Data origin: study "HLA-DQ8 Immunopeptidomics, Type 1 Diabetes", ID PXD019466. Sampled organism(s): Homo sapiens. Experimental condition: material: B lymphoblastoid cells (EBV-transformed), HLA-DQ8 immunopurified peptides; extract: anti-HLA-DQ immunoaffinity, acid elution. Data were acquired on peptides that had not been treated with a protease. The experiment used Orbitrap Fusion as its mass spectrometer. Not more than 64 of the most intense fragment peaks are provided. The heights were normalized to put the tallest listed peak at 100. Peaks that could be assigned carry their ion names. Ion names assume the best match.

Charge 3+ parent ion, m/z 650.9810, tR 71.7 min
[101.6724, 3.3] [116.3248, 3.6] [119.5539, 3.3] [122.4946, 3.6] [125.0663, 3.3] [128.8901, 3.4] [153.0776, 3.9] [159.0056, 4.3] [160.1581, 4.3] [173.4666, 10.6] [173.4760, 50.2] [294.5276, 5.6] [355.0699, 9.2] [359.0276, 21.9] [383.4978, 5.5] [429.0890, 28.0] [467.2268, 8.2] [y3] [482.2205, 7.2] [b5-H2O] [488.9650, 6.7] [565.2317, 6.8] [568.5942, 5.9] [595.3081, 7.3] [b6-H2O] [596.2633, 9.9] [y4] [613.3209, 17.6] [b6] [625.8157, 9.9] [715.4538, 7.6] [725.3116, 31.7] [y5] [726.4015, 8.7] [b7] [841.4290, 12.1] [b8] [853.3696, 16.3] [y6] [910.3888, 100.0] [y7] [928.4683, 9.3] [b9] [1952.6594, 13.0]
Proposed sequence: TPDSVIIDSLGQEERYE
Chance of being right: 99%
Molecular formula: C83H131N21O33 | Precursor error: -0.3 ppm | Share of listed intensity explained: 52% | Bonds covered: 9 of 16 | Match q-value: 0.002 | From protein: Phospholipid-transporting ATPase IA (ATP8A1, Q9Y2Q0) | Position in protein: 526-542 | Organism: Homo sapiens | Residues whose order the peaks leave open: T1-I6, R15-E17